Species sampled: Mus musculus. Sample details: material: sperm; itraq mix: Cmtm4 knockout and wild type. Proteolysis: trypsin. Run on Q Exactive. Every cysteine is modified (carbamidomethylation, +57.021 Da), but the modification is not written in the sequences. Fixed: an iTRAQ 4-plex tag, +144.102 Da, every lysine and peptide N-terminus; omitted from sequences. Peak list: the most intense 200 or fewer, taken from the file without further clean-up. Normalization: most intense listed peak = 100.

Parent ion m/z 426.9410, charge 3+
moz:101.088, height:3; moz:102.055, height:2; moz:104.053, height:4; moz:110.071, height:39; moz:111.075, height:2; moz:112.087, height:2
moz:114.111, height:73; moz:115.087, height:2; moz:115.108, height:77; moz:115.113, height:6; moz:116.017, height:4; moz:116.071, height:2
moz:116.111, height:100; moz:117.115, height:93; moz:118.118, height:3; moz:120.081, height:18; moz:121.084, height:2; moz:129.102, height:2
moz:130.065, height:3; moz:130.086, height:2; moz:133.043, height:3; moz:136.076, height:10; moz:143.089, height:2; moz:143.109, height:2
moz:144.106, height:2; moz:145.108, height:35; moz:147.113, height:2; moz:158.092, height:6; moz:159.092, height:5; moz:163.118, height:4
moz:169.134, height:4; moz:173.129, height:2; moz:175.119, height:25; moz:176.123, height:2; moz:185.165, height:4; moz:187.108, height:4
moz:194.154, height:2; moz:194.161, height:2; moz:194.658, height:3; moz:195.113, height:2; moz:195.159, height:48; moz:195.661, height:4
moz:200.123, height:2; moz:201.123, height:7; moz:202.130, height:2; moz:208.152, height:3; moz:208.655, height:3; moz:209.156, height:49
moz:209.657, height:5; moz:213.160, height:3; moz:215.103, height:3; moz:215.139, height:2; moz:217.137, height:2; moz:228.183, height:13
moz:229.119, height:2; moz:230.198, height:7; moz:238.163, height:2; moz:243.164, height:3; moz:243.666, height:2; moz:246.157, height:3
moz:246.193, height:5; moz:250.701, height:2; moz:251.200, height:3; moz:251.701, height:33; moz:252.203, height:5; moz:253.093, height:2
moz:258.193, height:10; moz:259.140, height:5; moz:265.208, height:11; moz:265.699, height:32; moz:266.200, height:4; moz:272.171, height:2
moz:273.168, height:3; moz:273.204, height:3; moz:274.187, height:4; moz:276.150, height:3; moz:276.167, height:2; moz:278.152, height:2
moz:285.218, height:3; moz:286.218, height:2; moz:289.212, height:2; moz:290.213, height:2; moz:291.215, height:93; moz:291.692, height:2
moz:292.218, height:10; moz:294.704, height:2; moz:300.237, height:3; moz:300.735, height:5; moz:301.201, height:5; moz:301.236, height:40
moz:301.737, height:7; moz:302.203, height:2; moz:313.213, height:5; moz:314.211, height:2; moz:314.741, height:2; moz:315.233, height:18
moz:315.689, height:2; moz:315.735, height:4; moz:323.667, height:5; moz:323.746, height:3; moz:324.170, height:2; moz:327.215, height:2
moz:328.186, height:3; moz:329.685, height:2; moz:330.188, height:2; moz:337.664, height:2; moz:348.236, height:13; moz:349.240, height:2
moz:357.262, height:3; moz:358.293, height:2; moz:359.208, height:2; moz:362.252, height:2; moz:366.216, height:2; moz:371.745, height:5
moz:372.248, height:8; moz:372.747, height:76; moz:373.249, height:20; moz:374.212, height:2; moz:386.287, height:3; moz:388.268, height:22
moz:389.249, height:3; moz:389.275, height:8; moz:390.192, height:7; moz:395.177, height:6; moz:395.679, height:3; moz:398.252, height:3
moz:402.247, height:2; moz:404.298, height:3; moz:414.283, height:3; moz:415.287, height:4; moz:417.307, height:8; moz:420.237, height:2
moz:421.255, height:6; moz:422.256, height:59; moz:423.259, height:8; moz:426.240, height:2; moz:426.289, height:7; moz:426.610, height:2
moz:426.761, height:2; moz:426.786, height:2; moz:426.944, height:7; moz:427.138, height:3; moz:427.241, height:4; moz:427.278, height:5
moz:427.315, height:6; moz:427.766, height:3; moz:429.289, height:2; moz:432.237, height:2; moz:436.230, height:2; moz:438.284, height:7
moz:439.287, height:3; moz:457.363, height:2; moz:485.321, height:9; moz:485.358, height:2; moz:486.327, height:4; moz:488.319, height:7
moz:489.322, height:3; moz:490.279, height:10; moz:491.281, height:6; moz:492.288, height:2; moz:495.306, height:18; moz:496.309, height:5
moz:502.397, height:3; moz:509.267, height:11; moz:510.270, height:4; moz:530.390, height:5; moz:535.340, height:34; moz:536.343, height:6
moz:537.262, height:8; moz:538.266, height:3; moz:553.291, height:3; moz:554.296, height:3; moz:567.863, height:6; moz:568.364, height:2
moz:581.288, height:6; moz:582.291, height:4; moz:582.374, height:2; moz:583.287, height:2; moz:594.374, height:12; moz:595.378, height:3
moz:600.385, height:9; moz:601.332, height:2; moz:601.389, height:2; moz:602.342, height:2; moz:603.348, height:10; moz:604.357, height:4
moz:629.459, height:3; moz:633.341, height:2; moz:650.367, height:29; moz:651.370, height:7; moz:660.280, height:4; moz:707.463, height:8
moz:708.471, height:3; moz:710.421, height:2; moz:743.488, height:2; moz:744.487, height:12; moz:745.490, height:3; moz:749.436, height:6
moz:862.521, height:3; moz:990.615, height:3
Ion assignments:
104.053 immonium M
114.111 tag reporter
115.108 tag reporter
115.113 tag reporter
116.111 tag reporter
117.115 tag reporter
118.118 tag reporter isotope
145.108 whole tag
185.165 internal LV-CO
187.108 internal VD-CO
201.123 internal DL-CO
209.156 b1^2
209.657 b1^2 isotope
213.160 internal LV
215.103 internal VD
229.119 internal DL
265.699 b2^2
266.200 b2^2 isotope
273.204 y1-H2O
274.187 y1-NH3
291.215 y1
292.218 y1 isotope
315.233 b3^2
315.735 b3^2 isotope
328.186 internal LVD
366.216 y5-H2O^2
372.747 b4^2
373.249 b4^2 isotope
417.307 b1
422.256 y2
423.259 y2 isotope
426.944 precursor^3
427.278 precursor^3 isotope
429.289 b5^2
502.397 a2
530.390 b2
535.340 y3
536.343 y3 isotope
629.459 b3
633.341 y4-NH3
650.367 y4
651.370 y4 isotope
744.487 b4
745.490 b4 isotope
749.436 y5
862.521 y6
Candidate: KLVDLMK
Assignment confidence: 90%
Alternative assignments: nothing close
Modifications: only the fixed ones; Formula: C50[13C]9H107N12[15N]3O13S; Calculated mass: 1277.8106 Da; Precursor mass error: -7.4 ppm; Share of listed intensity explained: 54%; Cleavages seen: 6 of 6; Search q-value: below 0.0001; Source protein: Phospholipase B1, membrane-associated (Plb1, Q3TTY0); Position in protein: 490-496; Protein's organism: Mus musculus; Residues whose order the peaks leave open: none